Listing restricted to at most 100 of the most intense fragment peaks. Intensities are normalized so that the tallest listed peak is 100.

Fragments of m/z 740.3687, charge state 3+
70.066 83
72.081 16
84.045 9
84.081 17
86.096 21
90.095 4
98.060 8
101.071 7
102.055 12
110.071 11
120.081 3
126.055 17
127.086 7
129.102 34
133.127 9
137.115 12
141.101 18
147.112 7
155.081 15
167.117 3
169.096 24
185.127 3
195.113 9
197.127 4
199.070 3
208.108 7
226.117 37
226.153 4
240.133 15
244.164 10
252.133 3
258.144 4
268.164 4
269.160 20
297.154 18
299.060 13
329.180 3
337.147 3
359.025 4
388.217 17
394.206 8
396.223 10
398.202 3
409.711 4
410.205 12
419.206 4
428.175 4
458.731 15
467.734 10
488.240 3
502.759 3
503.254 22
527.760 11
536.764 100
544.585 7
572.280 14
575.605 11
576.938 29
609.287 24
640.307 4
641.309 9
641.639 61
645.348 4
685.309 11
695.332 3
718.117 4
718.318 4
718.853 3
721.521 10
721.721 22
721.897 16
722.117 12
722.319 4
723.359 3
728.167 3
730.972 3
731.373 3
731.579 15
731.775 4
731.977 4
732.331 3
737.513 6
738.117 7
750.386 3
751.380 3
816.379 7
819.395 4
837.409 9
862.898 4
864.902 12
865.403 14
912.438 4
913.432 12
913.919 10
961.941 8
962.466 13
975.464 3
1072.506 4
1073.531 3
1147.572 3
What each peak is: y11 2+ (536.76); Imm-P (70.07); internal-APG (226.12); y1-H2O (129.10); b2 (169.10); a2 (141.10); internal-AAPG (297.15); y4 (388.22); Imm-K-NH3 (84.08); Imm-V (72.08); internal-PAA (240.13); y12 2+ (572.28); Imm-E (102.06); y11-H2O 2+ (527.76); b4 (396.22); b8 (837.41); Imm-E-H2O (84.05); y1 (147.11); Imm-Q (101.07); y19 2+ (912.44); internal-PGGTD (428.18); y11 (1072.51); y6 (645.35); b3 (268.16); b8-H2O (819.40); b7 (750.39); y10 (975.46); b12 (1147.57); y10 2+ (488.24)
Best candidate: APVQPQ[Deamidated]QSPAAAPGGTDEKPSGK, 0.50 / APVQPQQ[Deamidated]SPAAAPGGTDEKPSGK, 0.50
Localization is not certain.
Source protein: 26S proteasome non-ATPase regulatory subunit 2 (PSMD2, Q13200)
Location: 9-31

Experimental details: Material from Homo sapiens was analysed. Recorded for this sample: strain: U2OS; material: cells; method: SILAC labelling, Q Exactive. The protease here was trypsin. Ions fragmented via HCD.